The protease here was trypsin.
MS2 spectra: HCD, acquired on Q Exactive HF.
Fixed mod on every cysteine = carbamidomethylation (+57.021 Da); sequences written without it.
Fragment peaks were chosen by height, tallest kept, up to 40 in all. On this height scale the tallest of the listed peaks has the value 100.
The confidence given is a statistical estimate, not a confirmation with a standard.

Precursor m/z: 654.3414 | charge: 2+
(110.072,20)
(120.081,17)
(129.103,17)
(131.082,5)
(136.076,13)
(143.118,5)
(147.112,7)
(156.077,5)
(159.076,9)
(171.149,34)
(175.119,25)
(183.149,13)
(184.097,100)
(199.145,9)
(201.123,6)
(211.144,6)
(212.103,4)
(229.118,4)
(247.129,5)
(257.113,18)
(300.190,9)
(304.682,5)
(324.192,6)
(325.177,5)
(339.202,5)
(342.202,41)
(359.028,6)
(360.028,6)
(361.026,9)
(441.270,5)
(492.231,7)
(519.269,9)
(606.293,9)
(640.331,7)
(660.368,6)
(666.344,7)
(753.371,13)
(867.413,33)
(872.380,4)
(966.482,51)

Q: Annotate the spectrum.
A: 175.12 y1+ +R; 519.27 y4+ +ACL; 666.34 y5+ +F; 753.37 y6+ +S; 867.41 y7+ +N; 966.48 y8+ +V; 342.20 b2+ +LK[Succinyl]; 441.27 b3+ +V; 324.19 b2-H2O+; 325.18 b2-NH3+; 120.08 immonium F

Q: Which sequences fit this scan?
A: LK[Succinyl]VNSFACLR
ID confidence: good

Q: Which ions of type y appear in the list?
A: y1, y4, y5, y6, y7 and y8.

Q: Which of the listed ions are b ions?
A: b2 and b3.

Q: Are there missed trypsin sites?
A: The peptide contains none.